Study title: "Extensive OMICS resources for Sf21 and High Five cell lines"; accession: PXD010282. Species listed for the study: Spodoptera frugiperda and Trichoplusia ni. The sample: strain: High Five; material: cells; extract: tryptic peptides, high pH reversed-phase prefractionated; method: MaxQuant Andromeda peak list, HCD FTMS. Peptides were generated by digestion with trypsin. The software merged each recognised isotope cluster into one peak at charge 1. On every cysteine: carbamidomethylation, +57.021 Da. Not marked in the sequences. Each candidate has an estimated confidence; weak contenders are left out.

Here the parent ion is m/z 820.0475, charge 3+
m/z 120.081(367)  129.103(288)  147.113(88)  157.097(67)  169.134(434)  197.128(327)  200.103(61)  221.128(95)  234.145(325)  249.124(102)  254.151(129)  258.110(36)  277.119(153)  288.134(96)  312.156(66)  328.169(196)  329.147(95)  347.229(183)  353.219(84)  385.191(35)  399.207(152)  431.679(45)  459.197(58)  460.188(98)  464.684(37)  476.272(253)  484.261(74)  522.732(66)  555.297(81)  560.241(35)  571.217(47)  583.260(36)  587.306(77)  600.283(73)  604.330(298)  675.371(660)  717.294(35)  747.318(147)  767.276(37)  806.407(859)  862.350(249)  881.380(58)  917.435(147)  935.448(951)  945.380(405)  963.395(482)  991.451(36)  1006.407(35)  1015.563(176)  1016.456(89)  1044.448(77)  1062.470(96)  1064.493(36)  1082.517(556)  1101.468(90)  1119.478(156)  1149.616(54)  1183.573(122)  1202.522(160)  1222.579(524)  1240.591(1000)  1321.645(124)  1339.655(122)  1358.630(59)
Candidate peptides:
- GVPVMASNM(+15.99)DTVGTFEMAQELSK [99%]
Molecular formula: C103H168N26O37S3 | Error: -0.8 ppm | Explained intensity: 78% | Cleavages seen: 17 of 22 | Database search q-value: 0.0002 | Protein match: GMP reductase (LOC113494314, A0A7E5VJD3) | Position in protein: 47-69 | Taxon: Trichoplusia ni | Neutral mass: 2457.121 Da
Identified fragments: [(147.113, "y1"), (234.145, "y2"), (347.229, "y3"), (476.272, "y4"), (604.330, "y5"), (675.371, "y6"), (806.407, "y7"), (935.448, "y8"), (1082.517, "y9"), (1183.573, "y10"), (1240.591, "y11"), (1339.655, "y12"), (157.097, "b2"), (254.151, "b3"), (353.219, "b4"), (484.261, "b5"), (555.297, "b6"), (1119.478, "b11"), (587.306, "y5-NH3"), (917.435, "y8-H2O"), (1222.579, "y11-H2O"), (1321.645, "y12-H2O"), (1044.448, "y19-H2O++"), (1101.468, "b11-H2O"), (129.103, "a2"), (169.134, "VP-CO internal"), (197.128, "VP internal"), (200.103, "AQ internal"), (221.128, "TF-CO internal"), (249.124, "TF internal"), (258.110, "QE internal"), (277.119, "FE internal"), (328.169, "PVM internal"), (329.147, "AQE internal"), (399.207, "PVMA internal"), (460.188, "EMAQ internal"), (600.283, "PVMASN internal"), (120.081, "imm(F)")]